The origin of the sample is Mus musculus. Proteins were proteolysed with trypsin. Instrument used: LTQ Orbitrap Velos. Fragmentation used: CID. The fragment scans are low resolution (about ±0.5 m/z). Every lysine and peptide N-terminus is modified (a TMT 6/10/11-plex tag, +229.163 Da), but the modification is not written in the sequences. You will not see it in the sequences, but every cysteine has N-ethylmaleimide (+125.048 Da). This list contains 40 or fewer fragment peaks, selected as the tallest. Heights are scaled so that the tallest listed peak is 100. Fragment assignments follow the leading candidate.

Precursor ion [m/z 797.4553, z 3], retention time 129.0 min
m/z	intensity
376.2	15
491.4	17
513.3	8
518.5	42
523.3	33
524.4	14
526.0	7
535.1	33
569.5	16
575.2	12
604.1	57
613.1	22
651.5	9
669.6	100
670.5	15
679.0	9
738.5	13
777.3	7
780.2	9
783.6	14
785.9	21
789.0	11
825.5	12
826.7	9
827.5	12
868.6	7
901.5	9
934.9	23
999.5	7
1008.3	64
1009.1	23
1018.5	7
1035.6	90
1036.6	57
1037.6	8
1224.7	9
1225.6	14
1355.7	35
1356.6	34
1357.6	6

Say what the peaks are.
ion	m/z
y1 +K	376.2
y2 +F	523.3
y3 +Q	651.5
y4 +S	738.5
y5 +S	825.5
y7 +PL	1035.6
y7²⁺	518.5
y8²⁺ +L	575.2
b5	868.6
b6²⁺ +L	491.4
b10	1355.7
b12²⁺ +PL	783.6
b15²⁺ +SSQ	934.9
b16²⁺ +F	1008.3
y7-NH3	1018.5
b8-H2O²⁺	569.5
b9-H2O	1224.7
b10-H2O²⁺	669.6
y2 M+1	524.4
y7 M+1	1036.6
b10 M+1	1356.6

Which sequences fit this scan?
SPLCLLSSSLPLSSQFK (secure, 99%)

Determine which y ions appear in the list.
y1, y2, y3, y4, y5, y7 and y8.

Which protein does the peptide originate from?
Protein ELYS (Ahctf1, Q8CJF7), residues 1142 to 1158.

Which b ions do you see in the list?
b5, b6, b10, b12, b15 and b16.

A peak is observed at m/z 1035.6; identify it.
What appears at m/z 1035.6 is y7, namely the last 7 residues (PLSSQFK), charge 1+.